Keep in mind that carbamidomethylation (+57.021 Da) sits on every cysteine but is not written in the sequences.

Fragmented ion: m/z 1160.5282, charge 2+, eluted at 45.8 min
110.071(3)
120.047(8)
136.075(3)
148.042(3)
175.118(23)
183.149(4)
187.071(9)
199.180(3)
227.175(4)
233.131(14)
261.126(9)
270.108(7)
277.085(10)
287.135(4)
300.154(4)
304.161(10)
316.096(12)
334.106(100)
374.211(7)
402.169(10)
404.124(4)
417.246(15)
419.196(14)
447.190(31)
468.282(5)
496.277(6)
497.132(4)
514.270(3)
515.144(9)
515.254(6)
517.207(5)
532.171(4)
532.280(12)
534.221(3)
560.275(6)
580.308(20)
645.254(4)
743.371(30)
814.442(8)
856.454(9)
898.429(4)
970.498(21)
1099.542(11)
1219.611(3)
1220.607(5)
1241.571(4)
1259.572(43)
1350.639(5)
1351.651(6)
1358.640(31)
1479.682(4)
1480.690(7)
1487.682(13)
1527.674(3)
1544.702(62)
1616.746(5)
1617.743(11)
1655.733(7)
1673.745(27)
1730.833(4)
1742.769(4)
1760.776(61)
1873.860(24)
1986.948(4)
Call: GEM[Oxidation]ILSEGEVCENIYYIER
Chance of being right: 99%
Mass error: +0.8 ppm
Intensity explained: 83%
Neutral mass: 2319.042 Da
Labelled peaks:
110.071(3) = ?
120.047(8) = ?
136.075(3) = immonium Y
148.042(3) = ?
175.118(23) = y1+
183.149(4) = ?
187.071(9) = b2+
199.180(3) = ?
227.175(4) = ?
233.131(14) = int(M[Oxidation]I-CO)
261.126(9) = int(M[Oxidation]I)
270.108(7) = b3-CH4SO+
277.085(10) = int(EM[Oxidation])
287.135(4) = y2-NH3+
300.154(4) = ?
304.161(10) = y2+
316.096(12) = b3-H2O+
334.106(100) = b3+
374.211(7) = int(M[Oxidation]IL)
402.169(10) = ?
404.124(4) = int(CEN)
417.246(15) = y3+
419.196(14) = a4+
447.190(31) = b4+
468.282(5) = ?
496.277(6) = b5-CH4SO+
497.132(4) = ?
514.270(3) = ?
515.144(9) = ?
515.254(6) = ?
517.207(5) = int(CENI)
532.171(4) = ?
532.280(12) = a5+
534.221(3) = ?
560.275(6) = b5+
580.308(20) = y4+
645.254(4) = ?
743.371(30) = y5+
814.442(8) = ?
856.454(9) = y6+
898.429(4) = ?
970.498(21) = y7+
1099.542(11) = y8+
1219.611(3) = ?
1220.607(5) = ?
1241.571(4) = y9-H2O+
1259.572(43) = y9+
1350.639(5) = ?
1351.651(6) = ?
1358.640(31) = y10+
1479.682(4) = ?
1480.690(7) = ?
1487.682(13) = y11+
1527.674(3) = y12-NH3+
1544.702(62) = y12+
1616.746(5) = ?
1617.743(11) = ?
1655.733(7) = y13-H2O+
1673.745(27) = y13+
1730.833(4) = ?
1742.769(4) = y14-H2O+
1760.776(61) = y14+
1873.860(24) = y15+
1986.948(4) = y16+
Probable co-eluting peptide: LLNTFIHEMGNAYPELTAQR, 2+, precursor 1159.58. Ions: 227.175 = b2+; 814.442 = y7+; 1219.611 = y11+; 1350.639 = y12+; 1479.682 = y13+; 1616.746 = y14+

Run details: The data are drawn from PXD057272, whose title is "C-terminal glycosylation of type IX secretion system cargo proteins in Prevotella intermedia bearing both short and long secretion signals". The sample derives from Prevotella intermedia ATCC 25611 = DSM 20706. Experimental condition: strain: ATCC 25611; medium: brain-heart infusion and tryptic soy broth with hemin, vitamin K and cysteine; time: 24 h growth. The protein sample was treated with trypsin for digestion. The instrument in this experiment was Orbitrap Fusion Lumos.